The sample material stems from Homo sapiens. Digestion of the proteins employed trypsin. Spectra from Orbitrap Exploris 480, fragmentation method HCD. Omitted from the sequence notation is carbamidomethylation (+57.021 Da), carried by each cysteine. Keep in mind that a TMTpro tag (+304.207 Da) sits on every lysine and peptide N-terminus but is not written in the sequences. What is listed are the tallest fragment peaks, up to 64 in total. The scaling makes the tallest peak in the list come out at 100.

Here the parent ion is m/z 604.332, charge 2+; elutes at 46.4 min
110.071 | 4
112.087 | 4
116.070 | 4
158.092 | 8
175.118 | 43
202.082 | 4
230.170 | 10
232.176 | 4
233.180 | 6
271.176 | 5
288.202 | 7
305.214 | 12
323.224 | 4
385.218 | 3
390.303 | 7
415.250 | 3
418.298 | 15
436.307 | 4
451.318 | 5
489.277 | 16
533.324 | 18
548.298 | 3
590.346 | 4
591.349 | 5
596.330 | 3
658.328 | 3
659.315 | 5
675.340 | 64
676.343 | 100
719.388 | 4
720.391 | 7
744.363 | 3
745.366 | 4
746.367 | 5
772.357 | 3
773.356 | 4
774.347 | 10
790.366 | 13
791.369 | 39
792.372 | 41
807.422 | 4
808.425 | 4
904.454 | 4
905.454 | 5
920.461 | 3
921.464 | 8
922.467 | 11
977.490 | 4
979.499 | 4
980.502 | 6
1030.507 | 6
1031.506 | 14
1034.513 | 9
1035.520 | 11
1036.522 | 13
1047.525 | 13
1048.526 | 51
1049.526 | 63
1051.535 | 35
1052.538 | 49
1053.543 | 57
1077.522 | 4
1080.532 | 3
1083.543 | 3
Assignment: LN[+0.9840]GESNLR
Match probability: 0.99
Calculated monoisotopic mass: 1206.6529 Da | Bond coverage: 6 of 7 | Protein: Apolipoprotein B-100 (APOB, P04114) | Protein positions: 1514-1521 | Precursor neutral mass: 1206.649 Da | Order not shown by the fragments: S5-N6
Peak annotations:
m/z 175.118: y1
m/z 288.202: y2
m/z 489.277: y4
m/z 675.340: y6
m/z 790.366: y7
m/z 418.298: b1
m/z 533.324: b2
m/z 590.346: b3
m/z 719.388: b4
m/z 920.461: b6
m/z 158.092: y1-NH3
m/z 271.176: y2-NH3
m/z 385.218: y3-NH3
m/z 772.357: y7-H2O
m/z 390.303: a1
m/z 112.087: Imm-R-NH3
m/z 305.214: cleaved tag